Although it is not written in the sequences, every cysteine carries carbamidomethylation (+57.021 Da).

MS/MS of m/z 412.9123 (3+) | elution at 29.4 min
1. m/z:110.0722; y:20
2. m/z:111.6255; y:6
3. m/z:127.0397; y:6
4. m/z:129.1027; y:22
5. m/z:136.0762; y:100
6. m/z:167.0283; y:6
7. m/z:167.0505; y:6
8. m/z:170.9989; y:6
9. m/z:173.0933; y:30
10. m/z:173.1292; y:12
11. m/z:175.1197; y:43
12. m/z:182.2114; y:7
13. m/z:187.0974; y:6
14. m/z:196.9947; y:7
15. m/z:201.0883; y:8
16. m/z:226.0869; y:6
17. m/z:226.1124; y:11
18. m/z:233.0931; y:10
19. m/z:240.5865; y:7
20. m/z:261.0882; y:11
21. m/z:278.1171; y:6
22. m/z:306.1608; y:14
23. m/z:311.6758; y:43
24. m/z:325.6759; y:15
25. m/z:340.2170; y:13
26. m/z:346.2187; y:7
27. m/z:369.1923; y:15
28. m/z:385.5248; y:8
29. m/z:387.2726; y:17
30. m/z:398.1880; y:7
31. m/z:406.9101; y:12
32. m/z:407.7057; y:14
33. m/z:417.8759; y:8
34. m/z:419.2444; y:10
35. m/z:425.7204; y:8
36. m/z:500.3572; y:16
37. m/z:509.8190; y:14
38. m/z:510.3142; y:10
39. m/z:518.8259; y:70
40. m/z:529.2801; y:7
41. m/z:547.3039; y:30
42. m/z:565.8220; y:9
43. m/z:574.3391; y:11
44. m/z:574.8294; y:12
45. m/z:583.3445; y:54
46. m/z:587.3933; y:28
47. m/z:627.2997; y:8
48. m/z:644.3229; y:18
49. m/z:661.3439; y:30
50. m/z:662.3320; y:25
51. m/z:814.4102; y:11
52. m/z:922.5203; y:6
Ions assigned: 175.1197 y1, 387.2726 y3, 500.3572 y4, 587.3933 y5, 518.8259 y9++, 346.2187 y9+++, 583.3445 y10++, 201.0883 b2, 325.6759 b6++, 369.1923 b7++, 509.8190 y9-H2O++, 510.3142 y9-NH3++, 574.3391 y10-H2O++, 574.8294 y10-NH3++, 173.0933 a2, 406.9101 precursor-H2O+++, 110.0722 immonium H
Putative peptide: AEGRVHSLVLR
Reliability: almost certain, 99%
Mods: none; Organism: Pogona vitticeps; Neutral mass: 1235.715 Da; Residues whose order the peaks leave open: G3-H6, V9-L10

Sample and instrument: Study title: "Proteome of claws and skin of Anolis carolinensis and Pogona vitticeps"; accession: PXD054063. Species in the dataset: Anolis carolinensis and Pogona vitticeps. Tissue lysed in urea/thiourea/CHAPSO/DTT at 70 °C, homogenized, reduced, alkylated, SP3 bead cleanup, trypsin/LysC digestion, SPE; nano-LC Ultimate 3000 with Orbitrap Exploris 480 and FAIMS. Sample details: material: back skin. Proteolysis was carried out with trypsin. The spectra come from Orbitrap Exploris 480, and fragmentation was by HCD.